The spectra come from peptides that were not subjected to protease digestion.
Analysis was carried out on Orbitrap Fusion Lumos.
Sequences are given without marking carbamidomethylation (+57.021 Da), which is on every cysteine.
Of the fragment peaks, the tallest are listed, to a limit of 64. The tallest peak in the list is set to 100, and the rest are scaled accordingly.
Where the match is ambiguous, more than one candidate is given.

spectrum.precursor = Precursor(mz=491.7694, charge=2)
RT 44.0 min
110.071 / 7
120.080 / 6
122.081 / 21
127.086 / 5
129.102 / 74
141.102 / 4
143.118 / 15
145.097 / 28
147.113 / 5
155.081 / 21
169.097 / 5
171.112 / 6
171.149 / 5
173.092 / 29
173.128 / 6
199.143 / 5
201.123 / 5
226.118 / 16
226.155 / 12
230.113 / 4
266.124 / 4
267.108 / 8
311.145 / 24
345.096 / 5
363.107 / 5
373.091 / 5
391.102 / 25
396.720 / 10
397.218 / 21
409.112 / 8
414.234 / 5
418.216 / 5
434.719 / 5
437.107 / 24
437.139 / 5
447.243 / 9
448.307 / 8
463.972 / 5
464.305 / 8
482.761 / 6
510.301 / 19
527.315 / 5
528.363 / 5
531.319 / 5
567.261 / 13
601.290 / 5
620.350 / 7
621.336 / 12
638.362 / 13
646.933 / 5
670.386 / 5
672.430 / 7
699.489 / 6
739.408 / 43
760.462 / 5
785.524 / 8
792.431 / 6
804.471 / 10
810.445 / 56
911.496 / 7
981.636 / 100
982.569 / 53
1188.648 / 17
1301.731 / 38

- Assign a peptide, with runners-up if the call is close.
  ATATQLLQH (0.99)

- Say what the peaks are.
  y3 at 397.218 | y4 at 510.301 | y5 at 638.362 | y6 at 739.408 | y7 at 810.445 | y8 at 911.496 | b2 at 173.092 | y2-H2O at 266.124 | y2-NH3 at 267.108 | y5-NH3 at 621.336 | y7-H2O at 792.431 | y7-H2O++ at 396.720 | y8-H2O++ at 447.243 | b2-H2O at 155.081 | b3-H2O at 226.118 | a2 at 145.097 | precursor-H2O++ at 482.761 | internal ATQL at 414.234 | immonium H at 110.071